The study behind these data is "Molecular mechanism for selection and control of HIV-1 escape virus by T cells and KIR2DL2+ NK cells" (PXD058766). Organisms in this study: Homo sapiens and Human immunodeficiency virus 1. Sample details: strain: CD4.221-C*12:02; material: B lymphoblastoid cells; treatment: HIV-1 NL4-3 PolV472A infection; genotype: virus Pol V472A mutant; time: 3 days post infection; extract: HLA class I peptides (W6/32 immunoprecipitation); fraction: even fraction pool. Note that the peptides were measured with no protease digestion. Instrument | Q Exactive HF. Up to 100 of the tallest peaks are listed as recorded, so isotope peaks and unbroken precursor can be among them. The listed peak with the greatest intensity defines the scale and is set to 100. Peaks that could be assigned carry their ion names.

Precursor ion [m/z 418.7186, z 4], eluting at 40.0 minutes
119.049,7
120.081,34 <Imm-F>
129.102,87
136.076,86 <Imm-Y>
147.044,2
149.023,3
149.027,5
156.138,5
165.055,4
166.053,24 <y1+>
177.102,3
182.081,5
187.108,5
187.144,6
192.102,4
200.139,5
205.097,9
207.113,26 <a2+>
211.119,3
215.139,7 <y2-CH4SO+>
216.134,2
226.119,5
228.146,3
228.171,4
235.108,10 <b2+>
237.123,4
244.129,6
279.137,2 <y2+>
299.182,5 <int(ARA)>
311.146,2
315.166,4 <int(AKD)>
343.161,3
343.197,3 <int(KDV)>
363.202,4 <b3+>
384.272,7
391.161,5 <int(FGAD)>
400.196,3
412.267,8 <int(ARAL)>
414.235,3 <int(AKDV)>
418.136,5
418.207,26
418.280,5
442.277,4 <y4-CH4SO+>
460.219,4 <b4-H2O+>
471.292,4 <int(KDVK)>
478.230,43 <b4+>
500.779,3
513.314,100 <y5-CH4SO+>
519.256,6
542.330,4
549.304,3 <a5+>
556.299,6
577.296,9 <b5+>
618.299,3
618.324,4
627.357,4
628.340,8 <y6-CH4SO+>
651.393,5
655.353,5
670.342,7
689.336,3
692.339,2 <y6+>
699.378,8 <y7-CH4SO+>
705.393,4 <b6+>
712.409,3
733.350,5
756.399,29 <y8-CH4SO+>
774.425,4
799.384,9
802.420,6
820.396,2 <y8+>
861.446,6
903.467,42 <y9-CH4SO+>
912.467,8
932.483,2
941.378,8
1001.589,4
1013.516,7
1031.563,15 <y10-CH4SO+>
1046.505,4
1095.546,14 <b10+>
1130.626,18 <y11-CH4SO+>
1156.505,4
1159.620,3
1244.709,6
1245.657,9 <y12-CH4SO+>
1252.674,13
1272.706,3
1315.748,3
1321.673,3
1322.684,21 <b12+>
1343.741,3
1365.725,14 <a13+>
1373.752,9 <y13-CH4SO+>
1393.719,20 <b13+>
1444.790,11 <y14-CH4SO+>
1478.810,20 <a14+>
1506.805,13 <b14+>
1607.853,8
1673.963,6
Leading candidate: YAKDVKFGADARALM(ox), secure
Modifications: oxidation on M15; Molecular formula: C74H118N20O22S; Explained intensity: 62%; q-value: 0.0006; Protein: 60 kDa heat shock protein, mitochondrial (HSPD1, P10809)